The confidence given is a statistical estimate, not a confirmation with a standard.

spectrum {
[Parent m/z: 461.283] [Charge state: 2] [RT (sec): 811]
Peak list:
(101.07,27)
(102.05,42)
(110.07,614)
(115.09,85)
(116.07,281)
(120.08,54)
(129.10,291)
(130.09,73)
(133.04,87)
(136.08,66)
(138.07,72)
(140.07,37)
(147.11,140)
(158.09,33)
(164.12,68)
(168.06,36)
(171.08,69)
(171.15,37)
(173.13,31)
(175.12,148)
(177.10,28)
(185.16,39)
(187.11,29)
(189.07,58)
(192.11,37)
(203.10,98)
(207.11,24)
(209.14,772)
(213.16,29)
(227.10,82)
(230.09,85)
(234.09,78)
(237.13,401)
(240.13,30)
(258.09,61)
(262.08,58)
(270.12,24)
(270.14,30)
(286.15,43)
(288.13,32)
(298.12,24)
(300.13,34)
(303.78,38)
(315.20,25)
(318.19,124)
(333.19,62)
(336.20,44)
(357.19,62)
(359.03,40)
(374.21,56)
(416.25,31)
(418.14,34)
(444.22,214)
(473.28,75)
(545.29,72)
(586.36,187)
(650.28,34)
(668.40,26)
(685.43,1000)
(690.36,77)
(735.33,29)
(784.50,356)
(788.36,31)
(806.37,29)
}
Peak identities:
| m/z | ion |
|---|---|
| 175.12 | y1 +R |
| 374.21 | y3 +AQ |
| 473.28 | y4 +V |
| 586.36 | y5 +L |
| 685.43 | y6 +V |
| 784.50 | y7 +V |
| 237.13 | b2 +HV |
| 336.20 | b3 +V |
| 158.09 | y1-NH3 |
| 286.15 | y2-NH3 |
| 357.19 | y3-NH3 |
| 668.40 | y6-NH3 |
| 318.19 | b3-H2O |
| 209.14 | a2 |
| 185.16 | internal-VL-CO |
| 213.16 | internal-VL |
| 101.07 | imm Q |
| 110.07 | imm H |
Proposed peptide: HVVLVAQR, probability 99%
Mods: none; Monoisotopic mass: 920.5556 Da; Matched intensity: 57%; Bond coverage: 6 of 7; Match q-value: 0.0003; Protein match: 40S ribosomal protein S7 (LOC116296372, A0A6P8HXZ5); Residues: 90-97; Measured neutral mass: 920.551 Da; Order not fixed by the main ion series: A6-Q7

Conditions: The analysed material came from Actinia fragacea. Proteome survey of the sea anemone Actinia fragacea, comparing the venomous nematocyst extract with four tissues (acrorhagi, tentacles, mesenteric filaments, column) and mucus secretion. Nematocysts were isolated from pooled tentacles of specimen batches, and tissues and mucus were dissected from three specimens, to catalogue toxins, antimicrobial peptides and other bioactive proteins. The enzyme used for digestion was trypsin. Recorded with HCD fragmentation (instrument: Q Exactive HF).